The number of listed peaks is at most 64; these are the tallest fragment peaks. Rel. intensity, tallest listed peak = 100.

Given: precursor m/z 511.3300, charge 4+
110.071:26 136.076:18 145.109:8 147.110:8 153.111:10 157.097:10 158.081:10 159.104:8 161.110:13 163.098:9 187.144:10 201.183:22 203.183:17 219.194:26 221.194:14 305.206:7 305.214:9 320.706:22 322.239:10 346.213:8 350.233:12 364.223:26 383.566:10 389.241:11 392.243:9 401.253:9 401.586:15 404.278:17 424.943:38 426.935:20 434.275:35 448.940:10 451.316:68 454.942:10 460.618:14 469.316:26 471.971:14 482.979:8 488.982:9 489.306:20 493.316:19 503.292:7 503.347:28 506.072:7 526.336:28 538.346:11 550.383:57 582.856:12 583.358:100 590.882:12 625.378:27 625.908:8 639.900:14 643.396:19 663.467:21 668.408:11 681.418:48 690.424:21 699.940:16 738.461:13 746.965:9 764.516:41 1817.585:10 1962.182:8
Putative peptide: [iTRAQ8plex]-SLK[iTRAQ8plex]NNITIVK[iTRAQ8plex]
P(correct): 0.99
Molecular formula: C71[13C]21H164N23[15N]3O24; Share of listed intensity explained: 38%
Peaks accounted for: y1 = 451.316 | y2 = 550.383 | y3 = 663.467 | y4 = 764.516 | b1 = 392.243 | b3++ = 469.316 | b4++ = 526.336 | b5++ = 583.358 | b6++ = 639.900 | b7++ = 690.424 | b8++ = 746.965 | b7-H2O++ = 681.418 | intact tag = 305.214

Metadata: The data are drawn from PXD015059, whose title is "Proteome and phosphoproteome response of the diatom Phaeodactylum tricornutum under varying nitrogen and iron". The specimen is from Phaeodactylum tricornutum. Experimental condition: material: cells; fraction: fraction 4. The mass spectrometer was LTQ Orbitrap Velos.